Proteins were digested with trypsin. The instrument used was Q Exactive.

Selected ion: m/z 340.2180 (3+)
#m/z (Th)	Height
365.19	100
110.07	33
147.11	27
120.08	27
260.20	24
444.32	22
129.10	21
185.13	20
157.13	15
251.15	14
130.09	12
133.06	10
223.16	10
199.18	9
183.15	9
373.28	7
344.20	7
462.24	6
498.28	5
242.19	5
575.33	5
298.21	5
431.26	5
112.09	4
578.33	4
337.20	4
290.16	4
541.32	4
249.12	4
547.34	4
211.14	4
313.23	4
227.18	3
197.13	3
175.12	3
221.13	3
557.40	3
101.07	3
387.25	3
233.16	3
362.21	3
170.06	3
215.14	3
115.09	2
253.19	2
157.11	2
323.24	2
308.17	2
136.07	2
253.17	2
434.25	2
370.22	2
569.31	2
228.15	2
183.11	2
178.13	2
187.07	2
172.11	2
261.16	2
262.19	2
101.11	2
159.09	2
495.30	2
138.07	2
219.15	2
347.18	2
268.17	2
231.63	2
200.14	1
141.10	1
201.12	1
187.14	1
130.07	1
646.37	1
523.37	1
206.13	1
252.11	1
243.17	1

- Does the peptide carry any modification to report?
  No modifications to list.

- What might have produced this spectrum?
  {"HLGGPIALLK": 0.99}

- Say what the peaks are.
  101.11 (K immonium), 110.07 (H immonium), 129.10 (y1-H2O), 130.09 (y1-NH3), 147.11 (y1), 157.13 (int(IA-CO)), 183.15 (int(PI-CO)), 185.13 (int(IA)), 187.14 (y3++), 199.18 (int(LL-CO)), 211.14 (int(PI)), 223.16 (a2), 227.18 (int(LL)), 231.63 (b5++), 242.19 (y2-H2O), 243.17 (y2-NH3), 251.15 (b2), 260.20 (y2), 268.17 (int(GPI)), 290.16 (b3-H2O), 298.21 (int(IAL)), 308.17 (b3), 337.20 (a4), 347.18 (b4-H2O), 365.19 (b4), 373.28 (y3), 434.25 (a5), 444.32 (y4), 462.24 (b5), 547.34 (a6), 557.40 (y5), 575.33 (b6), 646.37 (b7)

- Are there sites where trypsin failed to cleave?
  None were missed.

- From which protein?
  Acyl-CoA dehydrogenase (acd-2, Q1K6J3), residues 441 to 450.